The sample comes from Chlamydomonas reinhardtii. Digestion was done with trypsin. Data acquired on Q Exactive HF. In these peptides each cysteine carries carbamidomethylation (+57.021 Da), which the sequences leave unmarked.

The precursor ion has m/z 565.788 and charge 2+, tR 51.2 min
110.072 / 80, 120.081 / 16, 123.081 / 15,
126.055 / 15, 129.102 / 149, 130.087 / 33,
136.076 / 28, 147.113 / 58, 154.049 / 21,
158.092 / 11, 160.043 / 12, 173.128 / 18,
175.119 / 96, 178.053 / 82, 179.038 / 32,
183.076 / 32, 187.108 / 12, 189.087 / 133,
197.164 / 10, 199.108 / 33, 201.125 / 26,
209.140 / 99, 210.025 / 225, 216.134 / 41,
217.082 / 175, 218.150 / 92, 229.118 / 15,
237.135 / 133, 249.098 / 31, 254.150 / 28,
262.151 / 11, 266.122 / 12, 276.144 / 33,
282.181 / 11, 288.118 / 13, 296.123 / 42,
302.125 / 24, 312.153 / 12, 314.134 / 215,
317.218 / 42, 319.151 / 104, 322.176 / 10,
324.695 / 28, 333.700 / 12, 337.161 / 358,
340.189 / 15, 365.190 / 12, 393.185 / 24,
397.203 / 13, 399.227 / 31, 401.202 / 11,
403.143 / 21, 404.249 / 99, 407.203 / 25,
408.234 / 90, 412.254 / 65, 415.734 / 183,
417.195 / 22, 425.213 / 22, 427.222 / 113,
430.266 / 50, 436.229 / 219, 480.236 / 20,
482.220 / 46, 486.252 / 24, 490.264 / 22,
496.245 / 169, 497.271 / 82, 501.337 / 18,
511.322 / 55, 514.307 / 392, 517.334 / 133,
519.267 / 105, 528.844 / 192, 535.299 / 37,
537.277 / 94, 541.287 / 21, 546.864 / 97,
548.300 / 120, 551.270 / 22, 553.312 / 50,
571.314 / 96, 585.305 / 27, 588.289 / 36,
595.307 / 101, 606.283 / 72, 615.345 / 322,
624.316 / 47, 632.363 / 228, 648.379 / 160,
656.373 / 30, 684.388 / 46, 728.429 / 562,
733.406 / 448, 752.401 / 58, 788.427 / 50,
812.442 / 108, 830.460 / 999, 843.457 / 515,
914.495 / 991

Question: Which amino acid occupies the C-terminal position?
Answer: Arginine, i.e. R.

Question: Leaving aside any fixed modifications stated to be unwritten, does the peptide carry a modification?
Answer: No, none.

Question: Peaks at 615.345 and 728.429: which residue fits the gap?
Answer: A difference of 113.084 is observed; it matches leucine or isoleucine (L/I), residue mass 113.084.

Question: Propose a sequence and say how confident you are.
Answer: SEADLTPLER
Confidence: 0.99
Other possibilities: none found

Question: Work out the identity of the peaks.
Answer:
* 175.119 = y1
* 615.345 = y5
* 728.429 = y6
* 843.457 = y7
* 914.495 = y8
* 217.082 = b2
* 288.118 = b3
* 403.143 = b4
* 158.092 = y1-NH3
* 497.271 = y4-NH3
* 189.087 = a2
* 322.176 = PLE-H2O internal
* 340.189 = PLE internal
* 401.202 = ADLT internal

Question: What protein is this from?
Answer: Uncharacterized protein (CHLRE_01g017050v5, A0A2K3E5T9), residues 107 to 116.

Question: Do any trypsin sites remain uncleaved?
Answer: It has none.

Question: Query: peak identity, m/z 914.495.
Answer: The peak at m/z 914.495 is y8: the last 8 residues (ADLTPLER), charge 1+.

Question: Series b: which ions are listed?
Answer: b2, b3 and b4.